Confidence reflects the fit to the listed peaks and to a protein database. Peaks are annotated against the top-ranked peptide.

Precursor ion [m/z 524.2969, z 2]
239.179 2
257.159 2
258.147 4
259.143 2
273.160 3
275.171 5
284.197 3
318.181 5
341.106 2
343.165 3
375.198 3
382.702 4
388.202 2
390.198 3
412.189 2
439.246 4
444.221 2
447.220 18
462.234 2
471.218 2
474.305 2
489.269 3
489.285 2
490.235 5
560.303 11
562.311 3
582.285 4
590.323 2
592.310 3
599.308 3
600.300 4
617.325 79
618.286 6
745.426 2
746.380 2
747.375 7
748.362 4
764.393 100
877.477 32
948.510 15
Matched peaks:
ion	m/z
y2-H2O	257.16
y2-NH3	258.15
y2	275.17
b3	284.20
int(IFG)	318.18
y7²⁺	382.70
y3	390.20
y8²⁺	439.25
y4	447.22
y5	560.30
y6-H2O	599.31
y6-NH3	600.30
y6	617.33
y7-H2O	746.38
y7	764.39
y8	877.48
y9	948.51
First choice: VAIFGLGDQK
Est. probability: 99%
Runners-up: none in contention
Modifications: none
Molecular formula: C48H78N12O14
Monoisotopic mass: 1046.5760 Da
Error: +3.1 ppm
Matched intensity: 81%
Bonds covered: 8 of 9
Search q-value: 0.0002
Protein match: Flavodoxin (CE91St7_23810, A0A076J6F5)
Residues: 84-93
Species: Phocaeicola dorei
Observed mass: 1046.579 Da
Order taken from the database: Q9-K10

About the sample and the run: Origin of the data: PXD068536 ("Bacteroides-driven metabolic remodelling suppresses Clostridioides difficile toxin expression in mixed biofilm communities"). The origin of the sample is Phocaeicola dorei CL02T00C15. Conditions of this sample: strain: CL02T00C15; medium: SAB+ broth. Digested with trypsin. Spectra were acquired on timsTOF Pro.